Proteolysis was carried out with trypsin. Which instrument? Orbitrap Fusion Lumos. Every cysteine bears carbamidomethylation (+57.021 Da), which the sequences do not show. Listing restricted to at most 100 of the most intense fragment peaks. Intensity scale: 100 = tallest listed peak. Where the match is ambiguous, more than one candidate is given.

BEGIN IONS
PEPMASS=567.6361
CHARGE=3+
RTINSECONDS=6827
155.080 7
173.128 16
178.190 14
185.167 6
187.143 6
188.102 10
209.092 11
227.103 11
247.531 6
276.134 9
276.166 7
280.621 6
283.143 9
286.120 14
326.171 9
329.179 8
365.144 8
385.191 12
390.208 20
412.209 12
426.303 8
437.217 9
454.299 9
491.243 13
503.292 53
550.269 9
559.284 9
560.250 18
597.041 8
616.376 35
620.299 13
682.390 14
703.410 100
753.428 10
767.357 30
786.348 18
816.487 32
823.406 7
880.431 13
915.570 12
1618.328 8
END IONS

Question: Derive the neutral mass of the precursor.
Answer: 1699.886 Da, calculated as (m/z − 1.00728) × 3.

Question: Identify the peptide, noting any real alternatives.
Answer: NTLCAPEVISLINTR (99%)

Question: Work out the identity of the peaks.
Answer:
y2 +TR	276.166
y3 +N	390.208
y4 +I	503.292
y5 +L	616.376
y6 +S	703.410
y7 +I	816.487
y8 +V	915.570
b3 +NTL	329.179
b5 +CA	560.250
b7 +PE	786.348
a2	188.102
int(PE-H2O)	209.092
int(PE)	227.103
int(PEV)	326.171

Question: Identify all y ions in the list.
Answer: y2, y3, y4, y5, y6, y7 and y8.